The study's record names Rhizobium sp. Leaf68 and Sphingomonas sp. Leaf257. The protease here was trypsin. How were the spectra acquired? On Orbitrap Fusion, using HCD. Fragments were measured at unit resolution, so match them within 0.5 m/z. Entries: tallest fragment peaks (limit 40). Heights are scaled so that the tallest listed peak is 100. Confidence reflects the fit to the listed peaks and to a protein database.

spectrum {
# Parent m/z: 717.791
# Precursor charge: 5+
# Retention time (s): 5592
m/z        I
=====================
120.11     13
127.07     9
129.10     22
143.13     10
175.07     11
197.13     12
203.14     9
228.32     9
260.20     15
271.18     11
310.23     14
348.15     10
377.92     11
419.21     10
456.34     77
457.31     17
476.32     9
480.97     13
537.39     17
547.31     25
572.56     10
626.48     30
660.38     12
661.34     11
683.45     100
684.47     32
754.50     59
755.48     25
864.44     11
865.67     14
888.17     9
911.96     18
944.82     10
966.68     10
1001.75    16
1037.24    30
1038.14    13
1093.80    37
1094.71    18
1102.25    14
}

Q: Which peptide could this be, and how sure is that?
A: AMLAHHGLELAQKAEESNAALKFEAAVAGGIPVIK 0.99

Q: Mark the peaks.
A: [(683.45, "y7"), (456.34, "y4"), (754.50, "y8"), (1093.80, "b21(2+)"), (684.47, "y7 13C"), (626.48, "y6"), (1037.24, "b20(2+)"), (755.48, "y8 13C"), (129.10, "y1-H2O"), (457.31, "y4 13C"), (537.39, "b10(2+)"), (1001.75, "b19(2+)"), (260.20, "y2"), (865.67, "b16(2+)"), (120.11, "imm F"), (480.97, "b9(2+)"), (377.92, "y8(2+)"), (864.44, "b24(3+)"), (175.07, "a2"), (944.82, "b27(3+)"), (203.14, "b2")]